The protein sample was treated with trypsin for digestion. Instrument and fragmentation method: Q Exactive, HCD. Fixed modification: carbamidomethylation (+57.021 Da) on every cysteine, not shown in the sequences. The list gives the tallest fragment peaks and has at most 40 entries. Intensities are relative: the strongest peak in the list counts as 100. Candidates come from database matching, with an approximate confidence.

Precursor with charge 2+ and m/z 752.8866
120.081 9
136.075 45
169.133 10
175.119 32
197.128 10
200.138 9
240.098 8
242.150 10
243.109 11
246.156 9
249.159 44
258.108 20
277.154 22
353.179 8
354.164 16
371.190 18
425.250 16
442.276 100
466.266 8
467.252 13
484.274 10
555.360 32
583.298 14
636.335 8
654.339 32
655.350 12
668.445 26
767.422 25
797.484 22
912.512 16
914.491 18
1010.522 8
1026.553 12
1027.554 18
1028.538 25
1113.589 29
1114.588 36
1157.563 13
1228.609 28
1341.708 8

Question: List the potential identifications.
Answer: {"YLAENFIAFFNR": 0.99}

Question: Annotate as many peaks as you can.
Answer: y1 at 175.119, y4 at 583.298, y5 at 654.339, y6 at 767.422, y7 at 914.491, y8 at 1028.538, y9 at 1157.563, y10 at 1228.609, y11 at 1341.708, b2 at 277.154, a2 at 249.159, imm(F) at 120.081, imm(Y) at 136.075

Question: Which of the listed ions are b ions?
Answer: b2.